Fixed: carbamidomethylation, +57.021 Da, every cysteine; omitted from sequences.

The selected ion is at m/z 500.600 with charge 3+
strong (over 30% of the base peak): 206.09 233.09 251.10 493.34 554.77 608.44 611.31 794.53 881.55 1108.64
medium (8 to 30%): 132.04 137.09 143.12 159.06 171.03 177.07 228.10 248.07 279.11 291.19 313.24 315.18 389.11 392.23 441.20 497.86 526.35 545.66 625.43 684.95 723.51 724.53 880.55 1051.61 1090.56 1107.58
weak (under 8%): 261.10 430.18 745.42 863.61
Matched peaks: 291.19 (y2); 493.34 (y4); 608.44 (y5); 794.53 (y6); 881.55 (y7); 441.20 (y7^2+); 497.86 (y8^2+); 1051.61 (y9); 526.35 (y9^2+); 1108.64 (y10); 611.31 (y11^2+); 684.95 (y12^2+); 279.11 (b2); 863.61 (y7-18); 261.10 (b2-18); 1090.56 (b10-18); 251.10 (a2); 392.23 (b3 or y3); 554.77 (b10^2+ or y10^2+); 159.06 (imm W)
Top candidate: MFIGGLSWDTTK[Label:13C(6)15N(2)]K[Label:13C(6)15N(2)], confident, 99%
Modifications: a heavy SILAC label on K12 and a heavy SILAC label on K13
Molecular formula: C56[13C]12H106N12[15N]4O19S
Calculated monoisotopic mass: 1498.7825 Da
Backbone bonds with an ion: 10 of 12
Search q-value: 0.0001
Protein's organism: Homo sapiens
Measured neutral mass: 1498.778 Da

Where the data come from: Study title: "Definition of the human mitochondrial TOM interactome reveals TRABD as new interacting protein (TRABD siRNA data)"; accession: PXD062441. This sample is of Homo sapiens origin. Conditions of this sample: strain: HEK293 Flp-In T-REx; material: whole cell lysate; medium: SILAC DMEM high glucose with 10% dialyzed FBS; time: 72 h after siRNA transfection; silac mix: TRABD siRNA versus non-targeting siRNA. Proteins were subjected to digestion with trypsin. Fragmentation by HCD; spectra measured on Orbitrap Ascend. Fragment m/z values are accurate only to about 0.5.